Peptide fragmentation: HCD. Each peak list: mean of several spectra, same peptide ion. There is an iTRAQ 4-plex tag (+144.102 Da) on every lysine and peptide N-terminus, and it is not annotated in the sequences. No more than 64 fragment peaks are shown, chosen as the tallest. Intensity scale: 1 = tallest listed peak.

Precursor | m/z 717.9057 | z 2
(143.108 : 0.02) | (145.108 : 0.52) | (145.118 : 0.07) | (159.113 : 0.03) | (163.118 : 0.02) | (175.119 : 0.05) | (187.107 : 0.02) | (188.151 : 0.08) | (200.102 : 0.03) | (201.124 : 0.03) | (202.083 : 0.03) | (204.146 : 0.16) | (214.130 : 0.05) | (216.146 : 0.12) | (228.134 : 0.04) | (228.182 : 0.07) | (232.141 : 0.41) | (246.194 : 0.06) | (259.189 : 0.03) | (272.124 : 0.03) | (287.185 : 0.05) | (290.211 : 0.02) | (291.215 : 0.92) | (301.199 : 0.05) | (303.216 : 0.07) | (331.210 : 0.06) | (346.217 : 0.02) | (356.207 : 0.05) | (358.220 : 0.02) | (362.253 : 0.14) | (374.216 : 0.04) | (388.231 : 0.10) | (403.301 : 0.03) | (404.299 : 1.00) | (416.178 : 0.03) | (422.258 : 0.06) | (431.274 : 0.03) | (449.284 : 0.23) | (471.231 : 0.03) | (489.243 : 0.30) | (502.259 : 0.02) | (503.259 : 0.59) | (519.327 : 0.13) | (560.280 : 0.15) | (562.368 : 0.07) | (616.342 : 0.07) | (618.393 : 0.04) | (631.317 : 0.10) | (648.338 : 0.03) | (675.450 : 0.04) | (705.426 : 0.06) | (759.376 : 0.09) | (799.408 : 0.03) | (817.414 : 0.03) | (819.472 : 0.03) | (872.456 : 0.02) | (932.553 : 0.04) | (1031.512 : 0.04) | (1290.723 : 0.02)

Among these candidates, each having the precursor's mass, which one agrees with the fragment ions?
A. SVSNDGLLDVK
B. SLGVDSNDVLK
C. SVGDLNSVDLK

Option C. Matches (b and y ions) = 5 for A, 8 for B and 14 for C.

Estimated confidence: 99%
What each peak is: intact tag at 145.108; int(SV-28) at 159.113; int(SV) at 187.107; int(NS) at 202.083; a1 at 204.146; int(LN) at 228.134; b1 at 232.141; int(VGD) at 272.124; y1 at 291.215; a2 at 303.216; b2 at 331.210; b3 at 388.231; y2 at 404.299; int(NSVD) at 416.178; b4 at 503.259; y3 at 519.327; b5 at 616.342; y4 at 618.393; y5 at 705.426; b7-18 at 799.408; b7 at 817.414; y6 at 819.472; y7 at 932.553; b9 at 1031.512